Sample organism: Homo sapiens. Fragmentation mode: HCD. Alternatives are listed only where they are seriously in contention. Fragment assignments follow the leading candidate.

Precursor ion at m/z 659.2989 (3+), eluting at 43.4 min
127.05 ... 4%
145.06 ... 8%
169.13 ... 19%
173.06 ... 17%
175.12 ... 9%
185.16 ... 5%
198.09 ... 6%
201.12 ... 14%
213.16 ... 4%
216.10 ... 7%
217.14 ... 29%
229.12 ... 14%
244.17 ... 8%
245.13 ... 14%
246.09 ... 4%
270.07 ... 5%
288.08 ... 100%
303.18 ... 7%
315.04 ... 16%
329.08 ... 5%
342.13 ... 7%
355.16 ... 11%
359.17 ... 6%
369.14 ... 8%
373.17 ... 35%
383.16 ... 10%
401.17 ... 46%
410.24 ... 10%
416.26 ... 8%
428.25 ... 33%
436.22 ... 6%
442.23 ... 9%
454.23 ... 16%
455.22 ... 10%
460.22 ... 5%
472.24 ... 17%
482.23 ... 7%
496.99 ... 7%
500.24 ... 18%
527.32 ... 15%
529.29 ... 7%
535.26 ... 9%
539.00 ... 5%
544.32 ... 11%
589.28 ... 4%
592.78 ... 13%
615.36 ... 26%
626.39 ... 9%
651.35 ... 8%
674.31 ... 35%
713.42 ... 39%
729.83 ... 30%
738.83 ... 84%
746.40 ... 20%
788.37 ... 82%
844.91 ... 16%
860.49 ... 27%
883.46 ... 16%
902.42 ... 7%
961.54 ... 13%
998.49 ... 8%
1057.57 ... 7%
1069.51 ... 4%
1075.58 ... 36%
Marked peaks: {"a2": 145.06, "b2": 173.06, "y1": 175.12, "internal LV-CO": 185.16, "internal DL-CO": 201.12, "internal LV": 213.16, "internal DL": 229.12, "b3-H2O": 270.07, "b3": 288.08, "y2": 303.18, "a4": 373.17, "b4-H2O": 383.16, "b4": 401.17, "y3": 416.26, "y7(2+)": 442.23, "a5": 472.24, "b5-H2O": 482.23, "b5": 500.24, "y9(2+)": 535.26, "y4": 544.32, "y10(2+)": 592.78, "y5": 615.36, "y11(2+)": 674.31, "y12-H2O(2+)": 729.83, "y12(2+)": 738.83, "y6": 746.40, "y13(2+)": 788.37, "y14(2+)": 844.91, "y7": 883.46, "y15(2+)": 902.42, "y8": 998.49, "y9": 1069.51}
Potential peptides:
#1 N[Deamidated]GDLVEYDADHMAQLQR | very strong
Molecular formula: C82H126N24O31S
Calculated monoisotopic mass: 1974.8742 Da
Precursor mass error: +0.4 ppm
Backbone bonds with an ion: 15 of 16
Source protein: Exocyst complex component 8 (EXOC8, Q8IYI6)
Protein positions: 186-202
Taxon: Homo sapiens
Residues the ladder does not order: N1-G2